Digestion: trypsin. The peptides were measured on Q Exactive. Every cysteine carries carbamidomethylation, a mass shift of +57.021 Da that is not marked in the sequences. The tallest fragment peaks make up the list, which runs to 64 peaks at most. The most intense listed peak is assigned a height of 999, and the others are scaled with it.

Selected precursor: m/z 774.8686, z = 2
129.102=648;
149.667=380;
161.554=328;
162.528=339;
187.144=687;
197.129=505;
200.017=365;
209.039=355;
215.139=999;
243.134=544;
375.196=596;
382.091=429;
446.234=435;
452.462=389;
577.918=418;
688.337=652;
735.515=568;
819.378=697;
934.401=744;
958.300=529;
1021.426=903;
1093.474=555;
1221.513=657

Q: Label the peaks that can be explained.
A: 375.20 (y4), 446.23 (y5), 688.34 (y8), 819.38 (y9), 934.40 (y10), 1021.43 (y11), 1221.51 (y13), 215.14 (b2), 129.10 (y1-H2O), 197.13 (b2-H2O), 187.14 (a2), 243.13 (internal IE)

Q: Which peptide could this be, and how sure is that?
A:
#1 LTIEASDMGGQAGGNK, 0.99